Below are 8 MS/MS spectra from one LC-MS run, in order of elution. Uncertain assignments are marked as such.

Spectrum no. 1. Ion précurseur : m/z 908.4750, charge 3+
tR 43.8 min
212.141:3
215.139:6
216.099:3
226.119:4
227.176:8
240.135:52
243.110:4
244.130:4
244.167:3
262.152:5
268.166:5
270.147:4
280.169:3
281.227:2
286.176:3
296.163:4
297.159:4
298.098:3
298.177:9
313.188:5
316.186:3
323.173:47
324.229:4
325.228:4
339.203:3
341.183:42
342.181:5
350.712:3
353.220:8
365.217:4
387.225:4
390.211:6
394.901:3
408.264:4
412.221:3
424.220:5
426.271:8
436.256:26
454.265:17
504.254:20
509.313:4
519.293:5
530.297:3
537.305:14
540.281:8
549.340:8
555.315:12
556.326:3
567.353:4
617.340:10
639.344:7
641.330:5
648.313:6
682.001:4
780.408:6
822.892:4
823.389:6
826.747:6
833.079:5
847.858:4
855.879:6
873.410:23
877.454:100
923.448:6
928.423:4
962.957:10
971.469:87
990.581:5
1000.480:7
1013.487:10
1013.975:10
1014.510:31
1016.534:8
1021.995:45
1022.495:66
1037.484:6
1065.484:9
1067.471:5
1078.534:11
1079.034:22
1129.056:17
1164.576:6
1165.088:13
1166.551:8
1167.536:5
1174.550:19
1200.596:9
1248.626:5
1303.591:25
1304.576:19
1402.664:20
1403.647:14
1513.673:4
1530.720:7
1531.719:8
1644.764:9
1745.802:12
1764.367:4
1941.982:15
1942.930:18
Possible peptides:
1. LLPAATITPVTNQVEC[Carbamidomethyl]HPYLNQSR selected as M+1 0.99
Molecular formula: C119H192N34O37S; Calculated monoisotopic mass: 2721.3908 Da; Cleavages seen: 20 of 23; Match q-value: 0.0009
Peak identities:
  262.15 y2
  390.21 y3
  504.25 y4
  617.34 y5
  780.41 y6
  877.45 y7
  1014.51 y8
  1174.55 y9
  1303.59 y10
  1402.66 y11
  1530.72 y12
  1644.76 y13
  822.89 y13++
  1745.80 y14
  873.41 y14++
  971.47 y16++
  1022.00 y17++
  1078.53 y18++
  1129.06 y19++
  1164.58 y20++
  1248.63 y22++
  227.18 b2
  324.23 b3
  567.35 b6
  962.96 y16-NH3++
  1013.49 y17-NH3++
  549.34 b6-H2O
  215.14 int. TI
  216.10 int. TN
  226.12 int. AAT-H2O
  240.14 int. PAA
  243.11 int. NQ
  244.13 int. AAT
  268.17 int. ATI-H2O
  280.17 int. TPV-H2O
  286.18 int. ATI
  298.10 int. C[Carbamidomethyl]H
  298.18 int. TPV
  316.19 int. TIT
  341.18 int. PAAT
  342.18 int. NQV
  353.22 int. LPAA
  387.23 int. ATIT
  412.22 int. PVTN
  454.27 int. PAATI
  540.28 int. PVTNQ
  555.32 int. PAATIT
  823.39 y13++ M+1
  1022.50 y17++ M+1
  1079.03 y18++ M+1
  1531.72 y12 M+1

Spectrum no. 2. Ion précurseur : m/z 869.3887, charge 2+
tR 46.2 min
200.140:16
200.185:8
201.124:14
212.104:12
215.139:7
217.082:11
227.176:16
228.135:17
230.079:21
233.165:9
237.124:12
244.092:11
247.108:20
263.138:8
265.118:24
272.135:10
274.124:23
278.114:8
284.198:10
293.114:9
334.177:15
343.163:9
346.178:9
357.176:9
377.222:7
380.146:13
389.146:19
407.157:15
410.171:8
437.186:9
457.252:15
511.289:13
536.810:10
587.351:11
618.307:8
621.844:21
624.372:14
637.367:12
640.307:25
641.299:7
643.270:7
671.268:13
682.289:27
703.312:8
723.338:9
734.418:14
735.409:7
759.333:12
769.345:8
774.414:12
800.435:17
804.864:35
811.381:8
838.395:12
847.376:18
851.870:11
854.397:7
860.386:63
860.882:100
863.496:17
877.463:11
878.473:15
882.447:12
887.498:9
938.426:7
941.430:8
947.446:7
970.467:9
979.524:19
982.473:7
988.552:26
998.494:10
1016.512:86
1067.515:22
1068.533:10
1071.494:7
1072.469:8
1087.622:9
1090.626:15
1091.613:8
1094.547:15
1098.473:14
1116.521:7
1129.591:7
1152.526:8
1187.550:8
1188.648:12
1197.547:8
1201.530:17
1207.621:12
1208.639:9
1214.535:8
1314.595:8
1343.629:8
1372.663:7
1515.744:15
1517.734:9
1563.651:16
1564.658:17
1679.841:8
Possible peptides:
1. EYNIEANIESYTNR and a sodium ion in place of a proton (+21.982 Da), position not fixed by the fragments 0.90
Peak identities:
  640.31 y5
  769.35 y6
  1067.52 y9
  723.34 y12++
  804.86 y13++
  293.11 b2
  407.16 b3
  671.27 b5
  1098.47 b9
  1563.65 b13
  272.14 y2-NH3
  1314.60 y11-NH3
  389.15 b3-H2O
  265.12 a2
  643.27 a5
  860.39 precursor-H2O++
  860.88 precursor-NH3++
  357.18 int. NIE
  380.15 int. ESY
  1564.66 b13 M+1

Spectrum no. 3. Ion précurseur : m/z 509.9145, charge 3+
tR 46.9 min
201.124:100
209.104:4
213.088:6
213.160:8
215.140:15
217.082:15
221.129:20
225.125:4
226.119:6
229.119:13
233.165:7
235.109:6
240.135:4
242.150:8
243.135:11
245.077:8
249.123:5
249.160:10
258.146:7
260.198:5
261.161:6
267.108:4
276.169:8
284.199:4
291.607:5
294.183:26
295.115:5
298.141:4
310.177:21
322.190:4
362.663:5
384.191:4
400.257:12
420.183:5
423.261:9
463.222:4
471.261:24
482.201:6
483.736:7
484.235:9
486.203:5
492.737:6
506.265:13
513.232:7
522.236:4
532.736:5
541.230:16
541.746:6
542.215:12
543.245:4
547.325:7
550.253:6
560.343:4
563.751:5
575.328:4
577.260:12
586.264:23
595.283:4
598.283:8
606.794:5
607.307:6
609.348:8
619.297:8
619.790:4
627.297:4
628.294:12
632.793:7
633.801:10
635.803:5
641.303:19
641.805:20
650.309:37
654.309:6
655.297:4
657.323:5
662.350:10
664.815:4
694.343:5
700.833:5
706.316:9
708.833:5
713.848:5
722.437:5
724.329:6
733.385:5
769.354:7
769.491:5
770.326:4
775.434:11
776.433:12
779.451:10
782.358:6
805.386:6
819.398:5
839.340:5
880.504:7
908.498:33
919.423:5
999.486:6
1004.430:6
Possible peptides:
1. DLSLDAVSEATLQK with a calcium ion in place of two protons (+37.947 Da) (unlocalised) 0.35
2. something unlisted 0.65
Peak identities:
  560.34 y5
  550.25 y10++
  606.79 y11++
  650.31 y12++
  229.12 b2
  839.34 b8
  258.15 y2-NH3
  541.75 y10-NH3++
  598.28 y11-NH3++
  641.30 y12-H2O++
  641.81 y12-NH3++
  298.14 b3-H2O
  201.12 a2

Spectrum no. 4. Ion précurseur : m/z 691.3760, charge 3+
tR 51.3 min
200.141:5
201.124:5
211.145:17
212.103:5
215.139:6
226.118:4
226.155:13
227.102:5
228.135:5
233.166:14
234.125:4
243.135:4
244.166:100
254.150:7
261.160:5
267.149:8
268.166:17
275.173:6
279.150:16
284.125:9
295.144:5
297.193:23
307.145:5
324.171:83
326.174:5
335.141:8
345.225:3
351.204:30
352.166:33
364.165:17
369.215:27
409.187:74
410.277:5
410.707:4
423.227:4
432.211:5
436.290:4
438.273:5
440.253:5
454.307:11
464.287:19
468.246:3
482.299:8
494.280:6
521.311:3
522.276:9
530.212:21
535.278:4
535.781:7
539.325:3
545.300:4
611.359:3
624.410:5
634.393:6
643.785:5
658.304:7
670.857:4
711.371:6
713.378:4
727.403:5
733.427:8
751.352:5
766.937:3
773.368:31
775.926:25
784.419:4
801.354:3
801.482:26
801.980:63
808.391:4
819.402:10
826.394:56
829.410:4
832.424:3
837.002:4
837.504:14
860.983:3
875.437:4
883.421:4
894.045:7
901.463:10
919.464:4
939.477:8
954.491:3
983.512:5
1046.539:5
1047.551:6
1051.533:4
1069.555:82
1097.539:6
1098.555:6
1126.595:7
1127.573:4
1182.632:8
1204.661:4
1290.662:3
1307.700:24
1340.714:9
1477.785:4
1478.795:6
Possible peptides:
1. [Carbamidomethyl]-FFGLPLGTIPAKPSTEDPK 0.75
2. something unlisted 0.25
Peak identities:
  244.17 y2
  295.14 y5++
  773.37 y7
  901.46 y8
  1069.56 y10
  535.28 y10++
  1182.63 y11
  1340.71 y13
  670.86 y13++
  727.40 y14++
  775.93 y15++
  860.98 y17++
  352.17 b2
  409.19 b3
  522.28 b4
  226.16 y2-H2O
  658.30 y6-H2O
  954.49 y9-H2O
  1051.53 y10-H2O
  324.17 a2
  494.28 a4
  200.14 int. AK
  211.15 int. LP
  215.14 int. TI
  268.17 int. GLP
  297.19 int. PAK
  369.22 int. PLGT
  410.28 int. IPAK
  482.30 int. PLGTI
  530.21 int. PSTED

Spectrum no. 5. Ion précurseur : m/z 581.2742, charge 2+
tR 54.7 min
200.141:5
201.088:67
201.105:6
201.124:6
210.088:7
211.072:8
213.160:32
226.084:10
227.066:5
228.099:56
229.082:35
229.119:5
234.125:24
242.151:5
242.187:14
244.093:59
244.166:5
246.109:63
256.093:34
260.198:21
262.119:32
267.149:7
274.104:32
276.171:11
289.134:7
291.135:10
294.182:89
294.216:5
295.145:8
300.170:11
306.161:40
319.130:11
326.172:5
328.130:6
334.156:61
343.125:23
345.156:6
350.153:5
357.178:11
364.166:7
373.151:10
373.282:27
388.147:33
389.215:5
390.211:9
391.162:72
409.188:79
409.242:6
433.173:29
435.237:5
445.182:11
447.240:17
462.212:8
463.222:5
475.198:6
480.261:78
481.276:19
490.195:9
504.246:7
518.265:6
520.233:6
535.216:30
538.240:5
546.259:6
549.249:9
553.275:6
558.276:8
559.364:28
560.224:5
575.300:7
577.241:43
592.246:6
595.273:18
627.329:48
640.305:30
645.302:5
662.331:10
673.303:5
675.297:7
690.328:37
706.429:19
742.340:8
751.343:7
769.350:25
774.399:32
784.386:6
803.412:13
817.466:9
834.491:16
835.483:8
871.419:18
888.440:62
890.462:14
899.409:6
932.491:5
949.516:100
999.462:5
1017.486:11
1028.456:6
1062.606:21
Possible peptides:
1. [Carbamidomethyl]-SENFFWFK 0.85
2. something unlisted 0.15
Molecular formula: C58H72N12O14; Calculated monoisotopic mass: 1160.5291 Da; Error: +4.1 ppm; Cleavages seen: 6 of 7; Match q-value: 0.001
Peak identities:
  294.18 y2
  480.26 y3
  627.33 y4
  774.40 y5
  888.44 y6
  1017.49 y7
  274.10 b2
  388.15 b3
  535.22 b4
  276.17 y2-H2O
  871.42 y6-NH3
  256.09 b2-H2O
  246.11 a2
  373.15 int. ENF-H2O
  391.16 int. ENF
  409.19 int. NFF

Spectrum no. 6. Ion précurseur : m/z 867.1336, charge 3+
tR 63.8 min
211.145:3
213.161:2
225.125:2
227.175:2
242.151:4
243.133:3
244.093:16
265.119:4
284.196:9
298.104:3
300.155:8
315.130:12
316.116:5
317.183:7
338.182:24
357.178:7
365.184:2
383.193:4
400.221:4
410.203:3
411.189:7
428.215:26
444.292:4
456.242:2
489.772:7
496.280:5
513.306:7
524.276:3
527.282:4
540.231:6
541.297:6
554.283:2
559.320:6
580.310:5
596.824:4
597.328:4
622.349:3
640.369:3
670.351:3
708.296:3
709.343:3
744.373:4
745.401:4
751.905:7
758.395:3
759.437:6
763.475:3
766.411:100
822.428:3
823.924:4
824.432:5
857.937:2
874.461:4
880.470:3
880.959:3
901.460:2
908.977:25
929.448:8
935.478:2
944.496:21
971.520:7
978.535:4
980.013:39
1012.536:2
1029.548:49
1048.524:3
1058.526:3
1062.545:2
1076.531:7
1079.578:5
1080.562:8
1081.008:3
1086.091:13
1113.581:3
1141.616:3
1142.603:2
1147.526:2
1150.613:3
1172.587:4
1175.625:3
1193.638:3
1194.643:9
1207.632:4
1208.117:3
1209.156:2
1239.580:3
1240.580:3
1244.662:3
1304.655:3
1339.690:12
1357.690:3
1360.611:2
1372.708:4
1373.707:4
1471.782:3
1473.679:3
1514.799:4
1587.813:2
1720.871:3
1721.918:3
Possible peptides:
1. IADQIVAAGLDPLEVDRLELEYR selected as M+1 0.99
Molecular formula: C115H188N30O38; Calculated monoisotopic mass: 2597.3701 Da; Cleavages seen: 15 of 22; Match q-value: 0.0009
Peak identities:
  338.18 y2
  580.31 y4
  822.43 y6
  978.54 y7
  489.77 y7++
  596.82 y9++
  766.41 y12++
  823.92 y13++
  880.47 y14++
  908.98 y15++
  944.50 y16++
  980.01 y17++
  1029.55 y18++
  1086.09 y19++
  1207.63 y21++
  300.16 b3
  428.22 b4
  541.30 b5
  640.37 b6
  1076.53 y8-NH3
  1304.66 y10-NH3
  1514.80 y12-NH3
  1141.62 y20-NH3++
  410.20 b4-H2O
  411.19 b4-NH3
  524.28 b5-NH3
  400.22 a4
  513.31 a5
  211.15 int. PL
  213.16 int. IV
  225.13 int. LE-H2O
  242.15 int. QI
  243.13 int. LE
  244.09 int. DQ
  284.20 int. IVA
  315.13 int. ADQ
  357.18 int. DQI
  383.19 int. GLDP
  554.28 int. PLEVD
  597.33 y9++ M+1
  824.43 y13++ M+1

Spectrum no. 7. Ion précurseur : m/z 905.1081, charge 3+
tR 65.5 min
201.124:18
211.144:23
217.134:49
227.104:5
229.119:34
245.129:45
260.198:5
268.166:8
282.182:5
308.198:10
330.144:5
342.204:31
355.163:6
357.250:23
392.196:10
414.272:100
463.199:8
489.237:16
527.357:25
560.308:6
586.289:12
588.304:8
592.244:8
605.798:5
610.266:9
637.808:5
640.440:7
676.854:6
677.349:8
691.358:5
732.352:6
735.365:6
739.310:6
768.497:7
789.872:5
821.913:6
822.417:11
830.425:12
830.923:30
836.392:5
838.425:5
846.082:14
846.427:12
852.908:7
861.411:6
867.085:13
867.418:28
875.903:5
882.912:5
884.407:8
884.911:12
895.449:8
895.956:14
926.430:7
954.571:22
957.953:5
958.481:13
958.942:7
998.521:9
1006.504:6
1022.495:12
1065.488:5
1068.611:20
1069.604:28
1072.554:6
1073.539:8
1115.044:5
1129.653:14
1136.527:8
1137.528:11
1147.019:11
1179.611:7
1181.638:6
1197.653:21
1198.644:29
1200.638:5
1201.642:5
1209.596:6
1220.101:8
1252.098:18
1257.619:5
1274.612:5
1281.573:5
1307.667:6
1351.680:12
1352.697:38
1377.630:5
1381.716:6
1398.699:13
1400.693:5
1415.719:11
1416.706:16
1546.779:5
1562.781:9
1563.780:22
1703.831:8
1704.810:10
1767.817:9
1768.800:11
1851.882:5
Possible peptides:
1. IPPIYDVFPSYFHN[Deamidated]GEIM[Oxidation]TTAQR 0.75
2. something unlisted 0.25
Peak identities:
  1022.50 y9
  1137.53 y10
  1768.80 y15
  884.91 y15++
  1065.49 y18++
  1147.02 y19++
  1252.10 y21++
  867.42 y22+++
  211.14 b2
  308.20 b3
  1704.81 y15-CH4SO
  852.91 y15-CH4SO++
  875.90 y15-H2O++
  1851.88 y16-CH4SO

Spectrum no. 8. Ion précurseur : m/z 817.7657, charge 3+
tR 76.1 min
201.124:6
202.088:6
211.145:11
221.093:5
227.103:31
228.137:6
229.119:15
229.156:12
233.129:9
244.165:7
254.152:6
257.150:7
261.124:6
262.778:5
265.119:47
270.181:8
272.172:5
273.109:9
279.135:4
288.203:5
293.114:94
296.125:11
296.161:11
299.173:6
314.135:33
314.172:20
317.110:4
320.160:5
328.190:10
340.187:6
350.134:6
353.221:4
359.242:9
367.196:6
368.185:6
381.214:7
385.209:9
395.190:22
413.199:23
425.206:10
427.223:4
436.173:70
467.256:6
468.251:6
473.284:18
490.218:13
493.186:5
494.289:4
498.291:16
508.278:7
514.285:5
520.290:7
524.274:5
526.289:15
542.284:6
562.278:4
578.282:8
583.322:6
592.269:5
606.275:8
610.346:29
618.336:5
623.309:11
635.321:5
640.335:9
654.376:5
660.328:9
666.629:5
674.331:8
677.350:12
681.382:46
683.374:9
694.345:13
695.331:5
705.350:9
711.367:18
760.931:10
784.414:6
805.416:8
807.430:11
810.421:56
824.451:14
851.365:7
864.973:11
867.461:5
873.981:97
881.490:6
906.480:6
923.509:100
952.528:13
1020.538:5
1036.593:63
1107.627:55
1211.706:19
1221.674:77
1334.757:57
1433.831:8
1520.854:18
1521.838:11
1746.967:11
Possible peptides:
1. YEE[Methyl]LGVPESVLNAILEAHNAIR 0.90
Molecular formula: C109H175N29O35; Calculated monoisotopic mass: 2450.2805 Da; Error: -2.1 ppm; Cleavages seen: 17 of 21; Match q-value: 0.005
Peak identities:
  288.20 y2
  359.24 y3
  473.28 y4
  610.35 y5
  681.38 y6
  810.42 y7
  923.51 y8
  1036.59 y9
  1107.63 y10
  1221.67 y11
  1334.76 y12
  1433.83 y13
  1520.85 y14
  760.93 y14++
  1746.97 y16
  873.98 y16++
  293.11 b2
  436.17 b3
  606.28 b5
  705.35 b6
  906.48 y8-NH3
  864.97 y16-H2O++
  265.12 a2
  578.28 a5
  677.35 a6
  227.10 int. PE
  228.14 int. LN
  229.16 int. E[Methyl]L-CO
  254.15 int. GVP
  257.15 int. E[Methyl]L
  270.18 int. LGV
  273.11 int. EE[Methyl]
  296.13 int. PES-H2O
  296.16 int. E[Methyl]LG-H2O
  299.17 int. LNA
  314.14 int. PES
  314.17 int. E[Methyl]LG
  526.29 int. PESVL
  640.34 int. PESVLN

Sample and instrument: Sample origin: Galleria mellonella. The study asks whether wax worm (Galleria mellonella larva) saliva and its enzymes oxidize and depolymerize polyethylene. Saliva proteins were profiled by shotgun proteomics, and fractions from size exclusion and ion exchange chromatography were analysed to narrow down candidate oxidases. Saliva diluted in Tris-Cl/NaCl/DTT/glycerol buffer; tryptic peptides separated on Easy-nLC 1000 with PepMap C18 (15 cm), 60 min gradient; Q Exactive HF, data-dependent top-15 HCD, positive mode; Sequest/Proteome Discoverer search. The sample: material: saliva; time: larva; medium: beeswax. Enzymatic digestion was performed using trypsin. Measurements were performed with Q Exactive HF as the instrument.